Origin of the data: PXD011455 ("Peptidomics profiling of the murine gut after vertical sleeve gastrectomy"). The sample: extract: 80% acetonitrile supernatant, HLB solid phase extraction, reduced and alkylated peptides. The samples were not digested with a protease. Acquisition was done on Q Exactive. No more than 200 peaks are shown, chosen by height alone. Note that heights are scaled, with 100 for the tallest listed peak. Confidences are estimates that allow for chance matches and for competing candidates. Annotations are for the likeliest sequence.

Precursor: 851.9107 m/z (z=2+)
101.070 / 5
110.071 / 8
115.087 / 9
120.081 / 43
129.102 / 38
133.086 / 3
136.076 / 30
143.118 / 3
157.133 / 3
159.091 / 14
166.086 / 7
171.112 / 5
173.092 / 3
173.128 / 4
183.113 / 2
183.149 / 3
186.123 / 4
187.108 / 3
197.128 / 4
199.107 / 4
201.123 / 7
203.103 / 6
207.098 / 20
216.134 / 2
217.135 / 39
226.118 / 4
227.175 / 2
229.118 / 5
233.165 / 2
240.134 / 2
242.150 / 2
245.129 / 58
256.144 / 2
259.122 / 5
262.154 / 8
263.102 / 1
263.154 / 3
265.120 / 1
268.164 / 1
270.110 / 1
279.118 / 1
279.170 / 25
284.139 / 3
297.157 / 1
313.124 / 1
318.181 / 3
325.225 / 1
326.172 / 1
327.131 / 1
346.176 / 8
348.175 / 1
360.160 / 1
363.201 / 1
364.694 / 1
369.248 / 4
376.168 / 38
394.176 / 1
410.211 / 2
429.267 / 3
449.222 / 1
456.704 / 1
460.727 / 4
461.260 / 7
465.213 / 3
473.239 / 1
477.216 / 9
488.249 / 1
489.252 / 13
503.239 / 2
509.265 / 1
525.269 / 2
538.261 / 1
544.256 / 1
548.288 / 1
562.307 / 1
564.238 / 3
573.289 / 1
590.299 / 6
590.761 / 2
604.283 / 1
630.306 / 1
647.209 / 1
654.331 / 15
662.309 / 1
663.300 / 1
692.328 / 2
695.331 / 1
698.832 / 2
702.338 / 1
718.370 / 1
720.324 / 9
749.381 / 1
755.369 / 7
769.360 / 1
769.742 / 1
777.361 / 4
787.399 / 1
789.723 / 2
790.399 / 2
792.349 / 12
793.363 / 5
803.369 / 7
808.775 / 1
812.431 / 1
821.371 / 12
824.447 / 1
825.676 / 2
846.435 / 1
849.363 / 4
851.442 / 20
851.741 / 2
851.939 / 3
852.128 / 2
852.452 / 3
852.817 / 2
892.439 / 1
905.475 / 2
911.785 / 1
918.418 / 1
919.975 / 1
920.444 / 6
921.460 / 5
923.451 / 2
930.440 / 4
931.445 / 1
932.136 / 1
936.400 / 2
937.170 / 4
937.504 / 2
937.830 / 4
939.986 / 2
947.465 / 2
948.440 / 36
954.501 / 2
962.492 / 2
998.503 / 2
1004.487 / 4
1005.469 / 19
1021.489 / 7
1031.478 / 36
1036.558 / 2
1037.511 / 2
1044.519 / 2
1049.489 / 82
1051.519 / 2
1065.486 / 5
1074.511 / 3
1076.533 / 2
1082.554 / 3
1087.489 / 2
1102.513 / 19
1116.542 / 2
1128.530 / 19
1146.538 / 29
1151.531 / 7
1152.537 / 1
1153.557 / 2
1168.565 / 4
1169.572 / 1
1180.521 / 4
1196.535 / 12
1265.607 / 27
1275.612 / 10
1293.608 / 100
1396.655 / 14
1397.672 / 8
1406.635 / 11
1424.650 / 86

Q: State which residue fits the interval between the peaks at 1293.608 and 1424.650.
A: Measured gap 131.042 versus residue mass 131.040: a match to methionine (M).

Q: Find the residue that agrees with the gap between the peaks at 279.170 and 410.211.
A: The step is 131.041; methionine (M) has residue mass 131.040 and matches it.

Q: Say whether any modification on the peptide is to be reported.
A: Negative.

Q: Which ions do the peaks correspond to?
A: y1 +F at 166.086 | y2 +I at 279.170 | y3 +M at 410.211 | y5 +PF at 654.331 | b2 +LD at 229.118 | b6 at 792.349 | b8 +GV at 948.440 | b9 +T at 1049.489 | b10 +P at 1146.538 | b11 +F at 1293.608 | b12 +M at 1424.650 | b9-H2O at 1031.478 | b10-H2O at 1128.530 | b12-H2O at 1406.635 | a2 at 201.123 | a8 at 920.444 | a9 at 1021.489 | a11 at 1265.607 | a12 at 1396.655 | internal TP-CO at 171.112 | internal TP at 199.107 | internal PF-CO at 217.135 | internal PF at 245.129 | internal FM at 279.118 | internal TPF at 346.176 | internal PFM at 376.168 | internal TPFM at 477.216 | internal PFMI at 489.252 | internal DYRE at 564.238 | imm. F at 120.081 | imm. Y at 136.076

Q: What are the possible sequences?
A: LDYREDGVTPFMIF
Assignment confidence: very high, 99%

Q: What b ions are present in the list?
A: b2, b6, b8, b9, b10, b11 and b12.

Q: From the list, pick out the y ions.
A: y1, y2, y3 and y5.

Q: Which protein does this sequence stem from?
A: Translationally-controlled tumor protein (Tpt1, P63028), residues 149 to 162.